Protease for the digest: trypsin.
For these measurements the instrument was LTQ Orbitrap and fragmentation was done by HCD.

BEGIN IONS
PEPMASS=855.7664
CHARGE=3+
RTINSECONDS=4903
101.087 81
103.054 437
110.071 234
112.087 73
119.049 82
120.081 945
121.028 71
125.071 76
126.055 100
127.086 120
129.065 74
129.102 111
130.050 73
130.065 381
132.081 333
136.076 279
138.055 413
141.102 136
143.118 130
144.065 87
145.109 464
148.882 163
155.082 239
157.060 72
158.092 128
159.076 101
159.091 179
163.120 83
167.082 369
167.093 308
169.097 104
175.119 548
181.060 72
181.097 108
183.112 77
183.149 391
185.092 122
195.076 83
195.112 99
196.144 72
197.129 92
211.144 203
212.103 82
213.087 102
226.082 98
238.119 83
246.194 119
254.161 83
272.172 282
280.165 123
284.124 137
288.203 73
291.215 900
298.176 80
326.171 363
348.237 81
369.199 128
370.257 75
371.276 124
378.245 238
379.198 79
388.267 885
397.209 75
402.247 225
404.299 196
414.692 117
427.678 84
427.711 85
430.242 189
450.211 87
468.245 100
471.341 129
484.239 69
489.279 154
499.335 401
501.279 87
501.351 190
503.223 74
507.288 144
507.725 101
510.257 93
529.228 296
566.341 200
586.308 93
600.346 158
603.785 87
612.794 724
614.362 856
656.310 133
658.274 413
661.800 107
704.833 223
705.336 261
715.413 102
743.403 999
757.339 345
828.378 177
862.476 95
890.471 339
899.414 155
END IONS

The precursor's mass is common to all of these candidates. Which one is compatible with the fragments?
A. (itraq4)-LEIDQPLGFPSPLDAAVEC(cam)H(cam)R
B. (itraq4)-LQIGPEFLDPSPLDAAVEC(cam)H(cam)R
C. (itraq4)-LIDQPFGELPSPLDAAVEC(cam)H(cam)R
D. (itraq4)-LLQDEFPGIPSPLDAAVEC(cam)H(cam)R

D

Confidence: 0.90
Fragment ions: imm(H) at 110.071, imm(R-NH3) at 112.087, imm(F) at 120.081, tag ion at 145.109, y1-NH3 at 158.092, y1 at 175.119, internal IPS-H2O at 280.165, internal IPS at 298.176, internal PLD at 326.171, y2 at 369.199, b2 at 371.276, internal PLDA at 397.209, y6^2 at 414.692, y7^2 at 450.211, internal PLDAA at 468.245, a3 at 471.341, b3 at 499.335, y8^2 at 507.725, internal PSPLD at 510.257, y3 at 529.228, y10-H2O^2 at 603.785, y10^2 at 612.794, b4 at 614.362, y11^2 at 656.310, y4 at 658.274, y12^2 at 704.833, y12^2 M+1 at 705.336, a5 at 715.413, b5 at 743.403, y5 at 757.339, y6 at 828.378, a6 at 862.476, b6 at 890.471, y7 at 899.414